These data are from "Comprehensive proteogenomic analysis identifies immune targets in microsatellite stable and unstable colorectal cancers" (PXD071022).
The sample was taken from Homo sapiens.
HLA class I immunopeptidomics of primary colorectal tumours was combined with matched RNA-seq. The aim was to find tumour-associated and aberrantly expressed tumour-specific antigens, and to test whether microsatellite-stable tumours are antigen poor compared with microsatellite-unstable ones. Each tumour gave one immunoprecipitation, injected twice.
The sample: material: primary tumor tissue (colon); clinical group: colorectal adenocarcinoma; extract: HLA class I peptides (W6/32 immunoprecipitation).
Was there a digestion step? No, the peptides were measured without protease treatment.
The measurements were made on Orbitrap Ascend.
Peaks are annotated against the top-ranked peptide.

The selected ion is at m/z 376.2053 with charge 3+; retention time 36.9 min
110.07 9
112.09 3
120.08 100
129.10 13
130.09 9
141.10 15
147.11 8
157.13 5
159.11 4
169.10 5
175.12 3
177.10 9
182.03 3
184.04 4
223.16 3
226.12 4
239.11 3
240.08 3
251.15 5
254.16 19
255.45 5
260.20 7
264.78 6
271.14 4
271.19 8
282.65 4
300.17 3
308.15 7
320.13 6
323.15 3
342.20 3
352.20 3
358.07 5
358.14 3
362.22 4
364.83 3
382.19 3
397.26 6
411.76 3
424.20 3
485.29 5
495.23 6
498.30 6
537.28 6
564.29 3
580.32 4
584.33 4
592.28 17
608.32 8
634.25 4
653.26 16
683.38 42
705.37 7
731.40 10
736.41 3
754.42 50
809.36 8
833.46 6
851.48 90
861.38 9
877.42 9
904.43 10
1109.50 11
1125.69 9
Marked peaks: H immonium at 110.07, F immonium at 120.08, y1-H2O at 129.10, y1-NH3 at 130.09, internal-PA-CO at 141.10, y1 at 147.11, internal-PA at 169.10, internal-HL-CO at 223.16, internal-PAG at 226.12, internal-TH at 239.11, internal-HL at 251.15, y2 at 260.20, y6++ at 342.20, internal-THL at 352.20, y3 at 397.26, internal-GQTH at 424.20, y4 at 498.30, internal-PAGQTH at 592.28, y6 at 683.38, y7-H2O at 736.41, y7 at 754.42, y8-H2O at 833.46, y8 at 851.48
Sequence: AGFPAGQTHLK
Reliability: 99%
Modified residues: none; Molecular formula: C51H79N15O14; Calculated monoisotopic mass: 1125.5931 Da; Backbone bonds with an ion: 7 of 10; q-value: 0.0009; Taxon: Homo sapiens; Neutral mass: 1125.594 Da; Residues whose order the peaks leave open: A1-F3, G6-Q7